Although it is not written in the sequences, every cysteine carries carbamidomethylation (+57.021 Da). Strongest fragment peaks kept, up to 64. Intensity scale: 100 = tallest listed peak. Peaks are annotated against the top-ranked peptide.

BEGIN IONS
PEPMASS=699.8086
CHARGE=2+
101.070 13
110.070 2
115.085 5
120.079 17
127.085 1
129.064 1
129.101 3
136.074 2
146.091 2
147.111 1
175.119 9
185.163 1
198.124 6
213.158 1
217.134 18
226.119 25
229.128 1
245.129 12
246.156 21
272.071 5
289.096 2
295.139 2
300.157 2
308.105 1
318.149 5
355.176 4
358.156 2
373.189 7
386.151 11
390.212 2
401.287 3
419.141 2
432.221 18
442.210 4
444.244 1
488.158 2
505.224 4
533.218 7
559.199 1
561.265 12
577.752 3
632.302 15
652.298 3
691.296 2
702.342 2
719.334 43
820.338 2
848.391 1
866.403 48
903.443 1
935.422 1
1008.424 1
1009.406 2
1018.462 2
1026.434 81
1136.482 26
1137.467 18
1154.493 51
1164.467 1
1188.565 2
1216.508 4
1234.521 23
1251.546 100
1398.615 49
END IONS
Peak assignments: y1 +R at 175.119 | y2 +A at 246.156 | y4 +GE at 432.221 | y5 +E at 561.265 | y6 +A at 632.302 | y7 +S at 719.334 | y8 +F at 866.403 | y9 +C at 1026.434 | y10 +Q at 1154.493 | y10^2 at 577.752 | y11 +P at 1251.546 | b2 +FP at 245.129 | b3 +Q at 373.189 | b4 +C at 533.218 | y2-NH3 at 229.128 | y8-H2O at 848.391 | y9-H2O at 1008.424 | y9-NH3 at 1009.406 | y10-H2O at 1136.482 | y10-NH3 at 1137.467 | y11-NH3 at 1234.521 | b3-H2O at 355.176 | a2 at 217.134 | a4 at 505.224 | precursor-NH3^2 at 691.296 | precursor at 1398.615 | int PQ-CO at 198.124 | int PQ at 226.119 | int QC at 289.096 | int CF at 308.105 | int PQC at 386.151 | Q immonium at 101.070 | F immonium at 120.079
Rank 1: FPQCFSAEGEAR
Certainty: near certain, 99%
Modified residues: only the fixed ones
Chemical formula: C60H87N17O20S
Mass error: -0.5 ppm
Share of listed intensity explained: 90%
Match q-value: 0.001
Protein: RNA chaperone ProQ (proQ, A0ABD0BR87)
Location: 21-32
Observed mass: 1397.603 Da

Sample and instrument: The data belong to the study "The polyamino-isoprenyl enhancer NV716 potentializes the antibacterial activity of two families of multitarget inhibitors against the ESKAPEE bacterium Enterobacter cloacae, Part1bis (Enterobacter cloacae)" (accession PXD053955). Taxonomy: Enterobacter cloacae. The digesting enzyme was trypsin. Instrument for these spectra: Q Exactive Plus. Multiply charged fragments may be listed at their singly charged m/z, since the data were charge-deconvoluted.